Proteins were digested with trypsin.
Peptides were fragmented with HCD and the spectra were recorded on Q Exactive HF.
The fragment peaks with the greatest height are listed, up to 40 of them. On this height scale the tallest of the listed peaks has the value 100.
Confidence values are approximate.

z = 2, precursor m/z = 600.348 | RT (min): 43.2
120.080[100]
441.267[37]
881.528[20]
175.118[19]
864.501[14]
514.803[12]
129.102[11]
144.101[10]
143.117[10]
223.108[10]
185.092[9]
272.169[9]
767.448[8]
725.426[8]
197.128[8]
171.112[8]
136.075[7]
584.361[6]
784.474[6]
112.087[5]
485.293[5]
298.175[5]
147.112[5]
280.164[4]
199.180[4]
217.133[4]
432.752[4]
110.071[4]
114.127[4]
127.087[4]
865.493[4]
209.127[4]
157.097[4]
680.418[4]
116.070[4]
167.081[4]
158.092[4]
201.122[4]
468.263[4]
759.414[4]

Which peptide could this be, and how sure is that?
LSSQSVIGRPR
Estimated confidence: firm

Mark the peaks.
112.087 [Imm-R-NH3], 158.092 [y1-NH3], 175.118 [y1], 201.122 [b2], 272.169 [y2], 468.263 [y4-NH3], 485.293 [y4], 680.418 [y6-NH3], 767.448 [y7-NH3], 784.474 [y7]